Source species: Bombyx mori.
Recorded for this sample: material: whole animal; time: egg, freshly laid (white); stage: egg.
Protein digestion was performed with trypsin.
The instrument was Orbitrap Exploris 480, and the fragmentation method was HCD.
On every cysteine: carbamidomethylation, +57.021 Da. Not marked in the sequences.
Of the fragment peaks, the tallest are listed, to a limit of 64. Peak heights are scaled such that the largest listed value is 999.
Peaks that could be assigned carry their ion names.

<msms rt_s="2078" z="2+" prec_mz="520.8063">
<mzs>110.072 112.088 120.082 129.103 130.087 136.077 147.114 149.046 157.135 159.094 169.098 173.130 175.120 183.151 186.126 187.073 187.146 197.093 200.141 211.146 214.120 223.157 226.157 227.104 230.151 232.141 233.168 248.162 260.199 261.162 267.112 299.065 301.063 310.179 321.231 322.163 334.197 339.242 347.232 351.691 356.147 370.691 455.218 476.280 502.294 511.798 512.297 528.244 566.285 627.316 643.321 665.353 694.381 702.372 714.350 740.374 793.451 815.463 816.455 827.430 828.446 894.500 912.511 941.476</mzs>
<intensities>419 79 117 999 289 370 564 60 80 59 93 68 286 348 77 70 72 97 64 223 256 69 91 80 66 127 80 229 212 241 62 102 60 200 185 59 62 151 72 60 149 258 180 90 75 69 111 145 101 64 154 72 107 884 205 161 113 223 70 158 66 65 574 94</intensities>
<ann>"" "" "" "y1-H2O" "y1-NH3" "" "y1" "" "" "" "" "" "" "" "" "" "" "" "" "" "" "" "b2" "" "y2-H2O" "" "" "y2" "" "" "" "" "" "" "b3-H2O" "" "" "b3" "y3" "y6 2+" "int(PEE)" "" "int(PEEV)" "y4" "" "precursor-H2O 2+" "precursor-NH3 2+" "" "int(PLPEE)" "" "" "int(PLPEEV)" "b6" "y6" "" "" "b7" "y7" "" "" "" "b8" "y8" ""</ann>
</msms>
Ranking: {"KPLPEEVTK": "99%"}
Error: +6.4 ppm; Intensity explained: 49%; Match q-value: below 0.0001; Taxon: Bombyx mori
Probably co-isolated: VNLSVHEDK (2+), giving 214.120 b2 | 528.244 y4 | 627.316 y5 | 714.350 y6 | 827.430 y7 | 941.476 y8